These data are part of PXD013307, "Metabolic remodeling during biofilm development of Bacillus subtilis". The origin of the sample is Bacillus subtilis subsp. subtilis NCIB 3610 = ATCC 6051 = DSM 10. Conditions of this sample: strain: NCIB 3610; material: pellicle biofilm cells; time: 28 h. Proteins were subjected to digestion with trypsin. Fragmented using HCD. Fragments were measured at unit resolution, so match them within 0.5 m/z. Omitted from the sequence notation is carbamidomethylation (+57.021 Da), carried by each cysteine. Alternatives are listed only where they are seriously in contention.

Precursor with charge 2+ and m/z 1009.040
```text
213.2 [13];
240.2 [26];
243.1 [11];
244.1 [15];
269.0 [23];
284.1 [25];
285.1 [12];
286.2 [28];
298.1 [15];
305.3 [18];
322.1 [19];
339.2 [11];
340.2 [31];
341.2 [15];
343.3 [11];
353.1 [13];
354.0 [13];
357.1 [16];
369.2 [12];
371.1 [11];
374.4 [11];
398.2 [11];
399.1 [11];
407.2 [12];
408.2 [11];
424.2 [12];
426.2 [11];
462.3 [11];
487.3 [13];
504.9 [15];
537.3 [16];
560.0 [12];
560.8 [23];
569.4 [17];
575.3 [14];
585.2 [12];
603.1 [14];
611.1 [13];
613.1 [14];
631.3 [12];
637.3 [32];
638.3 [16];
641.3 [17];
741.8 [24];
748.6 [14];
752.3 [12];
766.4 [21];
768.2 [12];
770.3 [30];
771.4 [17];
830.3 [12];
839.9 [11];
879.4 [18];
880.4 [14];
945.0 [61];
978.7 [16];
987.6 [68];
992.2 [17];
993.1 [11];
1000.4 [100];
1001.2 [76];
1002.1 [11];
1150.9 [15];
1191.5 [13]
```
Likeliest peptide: ERAINGEGPTLIETLTFR - 0.99
Modifications: none
Formula: C88H145N25O29
Backbone bonds with an ion: 9 of 17
Source protein: Pyruvate dehydrogenase E1 component subunit alpha (pdhA, P21881)
Location: 253-270
Precursor neutral mass: 2016.065 Da
Matched peaks:
- 269.0: b2-NH3
- 286.2: b2
- 322.1: y2
- 339.2: b3-H2O
- 340.2: b3-NH3
- 357.1: b3
- 637.3: y5
- 638.3: y5 isotope
- 641.3: b6
- 752.3: b7-H2O
- 766.4: y6
- 770.3: b7
- 771.4: b7 isotope
- 879.4: y7
- 945.0: y17²⁺
- 1000.4: precursor-H2O²⁺